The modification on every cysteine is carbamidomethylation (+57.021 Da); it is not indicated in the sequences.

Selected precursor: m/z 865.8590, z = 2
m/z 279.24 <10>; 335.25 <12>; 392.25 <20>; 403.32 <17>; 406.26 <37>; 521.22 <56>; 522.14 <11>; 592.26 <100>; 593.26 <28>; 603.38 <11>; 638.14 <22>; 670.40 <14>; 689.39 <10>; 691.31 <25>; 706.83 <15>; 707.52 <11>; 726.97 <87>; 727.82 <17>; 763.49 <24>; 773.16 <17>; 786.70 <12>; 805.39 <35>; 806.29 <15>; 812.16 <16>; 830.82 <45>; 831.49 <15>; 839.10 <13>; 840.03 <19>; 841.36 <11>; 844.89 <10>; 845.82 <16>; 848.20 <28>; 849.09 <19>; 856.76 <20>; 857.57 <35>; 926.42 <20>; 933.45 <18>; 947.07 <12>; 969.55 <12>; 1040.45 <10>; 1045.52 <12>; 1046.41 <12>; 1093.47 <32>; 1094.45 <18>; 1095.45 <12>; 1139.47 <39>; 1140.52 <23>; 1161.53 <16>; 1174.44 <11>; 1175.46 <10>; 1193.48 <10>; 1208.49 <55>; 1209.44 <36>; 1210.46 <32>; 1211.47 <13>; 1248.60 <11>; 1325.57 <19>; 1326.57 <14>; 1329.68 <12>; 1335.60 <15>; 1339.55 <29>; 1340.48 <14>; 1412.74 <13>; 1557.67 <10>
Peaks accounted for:
335.25	y2
406.26	y3
521.22	y4
592.26	y5
691.31	y6
805.39	y7
403.32	y7++
933.45	y8
1093.47	y9
1208.49	y10
1339.55	y11
670.40	y11++
726.97	y12++
279.24	b2
392.25	b3
638.14	b5
926.42	b7
1040.45	b8
1139.47	b9
1325.57	b11
1193.48	b10-NH3
856.76	prec-H2O++
522.14	y4 13C
593.26	y5 13C
806.29	y7 13C
1094.45	y9 13C
1140.52	b9 13C
1209.44	y10 13C
1326.57	b11 13C
1340.48	y11 13C
Call: FMLMDCQNVADACR
Assignment confidence: 99%
Modifications: only the fixed ones | Formula: C69H111N21O23S4 | Mass error: -0.6 ppm | Explained intensity: 61% | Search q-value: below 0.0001 | Residues the ladder does not order: F1-M2, C13-R14

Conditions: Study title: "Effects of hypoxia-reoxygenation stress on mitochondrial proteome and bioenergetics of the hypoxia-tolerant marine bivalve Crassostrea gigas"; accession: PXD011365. The biological source of the sample is Magallana gigas. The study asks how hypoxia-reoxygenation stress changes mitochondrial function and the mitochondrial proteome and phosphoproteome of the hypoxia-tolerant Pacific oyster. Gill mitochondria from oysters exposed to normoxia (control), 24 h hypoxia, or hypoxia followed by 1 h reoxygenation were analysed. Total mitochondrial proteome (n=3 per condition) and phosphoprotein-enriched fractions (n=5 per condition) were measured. Sample details: material: gill mitochondria; extract: phosphoprotein-enriched mitochondrial proteins. Proteolytic enzyme: trypsin. Expect fragment mass errors of up to 0.5 m/z.